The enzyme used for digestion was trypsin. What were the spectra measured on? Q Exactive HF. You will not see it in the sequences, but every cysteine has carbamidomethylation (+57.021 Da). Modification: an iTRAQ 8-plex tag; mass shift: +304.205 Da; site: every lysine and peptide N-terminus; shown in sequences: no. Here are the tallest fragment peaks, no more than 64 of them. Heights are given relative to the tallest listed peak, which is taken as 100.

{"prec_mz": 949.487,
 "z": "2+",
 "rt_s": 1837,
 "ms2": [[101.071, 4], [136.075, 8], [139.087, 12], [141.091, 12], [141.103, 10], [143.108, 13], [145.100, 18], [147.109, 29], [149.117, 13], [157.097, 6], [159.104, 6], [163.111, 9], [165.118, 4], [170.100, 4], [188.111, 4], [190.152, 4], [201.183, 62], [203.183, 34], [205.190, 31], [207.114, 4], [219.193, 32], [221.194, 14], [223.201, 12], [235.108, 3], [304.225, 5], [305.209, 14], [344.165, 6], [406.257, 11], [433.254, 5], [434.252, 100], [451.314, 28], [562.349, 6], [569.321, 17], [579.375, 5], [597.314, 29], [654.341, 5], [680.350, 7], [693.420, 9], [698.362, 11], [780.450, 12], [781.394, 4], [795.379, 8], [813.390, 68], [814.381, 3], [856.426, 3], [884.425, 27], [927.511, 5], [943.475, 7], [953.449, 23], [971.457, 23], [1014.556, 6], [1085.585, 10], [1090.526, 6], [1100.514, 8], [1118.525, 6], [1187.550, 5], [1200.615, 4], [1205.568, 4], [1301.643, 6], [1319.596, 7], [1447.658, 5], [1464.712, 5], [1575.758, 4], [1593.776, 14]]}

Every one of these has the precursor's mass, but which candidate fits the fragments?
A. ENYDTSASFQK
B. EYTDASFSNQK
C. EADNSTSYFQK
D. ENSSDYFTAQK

B, sequence EYTDASFSNQK. Compare the matched b and y ions: 6 for A, 20 for B, 6 for C and 6 for D.

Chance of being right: 99%
Labelled peaks: 451.314 y1 +K, 579.375 y2 +Q, 693.420 y3 +N, 780.450 y4 +S, 927.511 y5 +F, 1014.556 y6 +S, 1085.585 y7 +A, 1200.615 y8 +D, 1301.643 y9 +T, 1464.712 y10 +Y, 434.252 b1 +E, 597.314 b2 +Y, 698.362 b3 +T, 813.390 b4 +D, 884.425 b5 +A, 971.457 b6 +S, 1118.525 b7 +F, 1205.568 b8 +S, 1319.596 b9 +N, 1447.658 b10 +Q, 562.349 y2-NH3, 680.350 b3-H2O, 795.379 b4-H2O, 953.449 b6-H2O, 1100.514 b7-H2O, 1187.550 b8-H2O, 406.257 a1, 569.321 a2, 856.426 a5, 1090.526 a7, 207.114 SF-CO internal, 235.108 SF internal, 101.071 immonium Q, 136.075 immonium Y, 305.209 tag ion